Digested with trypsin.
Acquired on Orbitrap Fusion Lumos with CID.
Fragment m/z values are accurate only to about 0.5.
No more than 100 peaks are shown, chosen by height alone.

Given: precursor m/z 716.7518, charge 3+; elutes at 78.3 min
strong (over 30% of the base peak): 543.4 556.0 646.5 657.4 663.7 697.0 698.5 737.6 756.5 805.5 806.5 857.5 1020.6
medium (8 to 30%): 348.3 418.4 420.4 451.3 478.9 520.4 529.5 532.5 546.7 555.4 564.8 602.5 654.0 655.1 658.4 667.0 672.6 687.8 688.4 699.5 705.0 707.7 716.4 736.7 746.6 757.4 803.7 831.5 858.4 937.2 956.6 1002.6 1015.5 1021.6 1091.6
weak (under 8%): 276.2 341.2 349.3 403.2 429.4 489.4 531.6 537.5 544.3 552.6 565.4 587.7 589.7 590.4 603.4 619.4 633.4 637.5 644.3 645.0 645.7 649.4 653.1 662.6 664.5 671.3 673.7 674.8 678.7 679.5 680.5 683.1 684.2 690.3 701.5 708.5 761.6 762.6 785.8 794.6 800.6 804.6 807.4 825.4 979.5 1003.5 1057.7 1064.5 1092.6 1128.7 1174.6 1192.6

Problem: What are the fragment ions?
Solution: 276.2 y2; 418.4 b1; 478.9 b7(2+); 489.4 b2; 529.5 b8(2+); 543.4 y5; 544.3 y5 M+1; 546.7 y10(2+); 556.0 b9-H2O(2+); 564.8 b9(2+); 646.5 y12(2+) or b10(2+); 657.4 y6; 658.4 y6 M+1; 697.0 b11(2+); 737.6 b12-H2O(2+); 746.6 b12(2+); 756.5 y7; 757.4 y7 M+1; 800.6 b5; 803.7 b13(2+); 857.5 y8; 858.4 y8 M+1; 937.2 b16(2+); 956.6 b7; 1002.6 y9-H2O; 1020.6 y9; 1021.6 y9 M+1; 1057.7 b8; 1091.6 y10; 1092.6 y10 M+1; 1128.7 b9; 1174.6 y11-H2O; 1192.6 y11

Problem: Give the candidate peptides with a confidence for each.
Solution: (tmtpro)-LAPITGVTAYTVNPGITR [99%]

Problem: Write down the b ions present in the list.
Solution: b1, b2, b5, b7, b8, b9, b11, b12, b13 and b16.